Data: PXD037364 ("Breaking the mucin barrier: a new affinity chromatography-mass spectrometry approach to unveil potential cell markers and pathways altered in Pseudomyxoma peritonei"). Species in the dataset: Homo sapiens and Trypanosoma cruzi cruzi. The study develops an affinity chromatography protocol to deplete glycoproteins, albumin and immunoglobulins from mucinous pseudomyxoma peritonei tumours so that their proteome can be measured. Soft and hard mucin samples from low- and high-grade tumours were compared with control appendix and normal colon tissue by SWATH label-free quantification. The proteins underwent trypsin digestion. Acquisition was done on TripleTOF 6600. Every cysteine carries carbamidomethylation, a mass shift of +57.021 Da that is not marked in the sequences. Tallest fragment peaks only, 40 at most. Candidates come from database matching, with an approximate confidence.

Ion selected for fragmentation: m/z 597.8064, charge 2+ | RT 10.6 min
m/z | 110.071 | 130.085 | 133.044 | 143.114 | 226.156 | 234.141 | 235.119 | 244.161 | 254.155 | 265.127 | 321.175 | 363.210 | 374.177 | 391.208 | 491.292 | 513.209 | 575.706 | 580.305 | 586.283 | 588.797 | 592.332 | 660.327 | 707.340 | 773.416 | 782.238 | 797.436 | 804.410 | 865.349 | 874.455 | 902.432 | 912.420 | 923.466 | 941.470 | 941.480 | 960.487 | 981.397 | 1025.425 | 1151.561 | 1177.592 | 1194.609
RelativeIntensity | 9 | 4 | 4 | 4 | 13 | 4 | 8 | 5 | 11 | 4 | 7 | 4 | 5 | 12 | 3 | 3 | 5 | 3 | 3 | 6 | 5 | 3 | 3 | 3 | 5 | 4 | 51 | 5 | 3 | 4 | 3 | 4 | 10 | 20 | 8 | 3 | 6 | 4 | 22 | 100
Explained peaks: precursor+ at 1194.609, b7+ at 804.410, y2-H2O+ at 226.156, b3+ at 391.208, precursor-H2O++ at 588.797, y2+ at 244.161, b3-NH3+ at 374.177, a3+ at 363.210, y1-NH3+ at 130.085
Putative peptide: YRAGERAM[Oxidation]PK, probability 0.90
Modified residues: oxidation on M8; Error: +0.6 ppm; Bonds covered: 3 of 9; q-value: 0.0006; Observed mass: 1193.598 Da; Residues whose order the peaks leave open: Y1-A3, G4-A7, P9-K10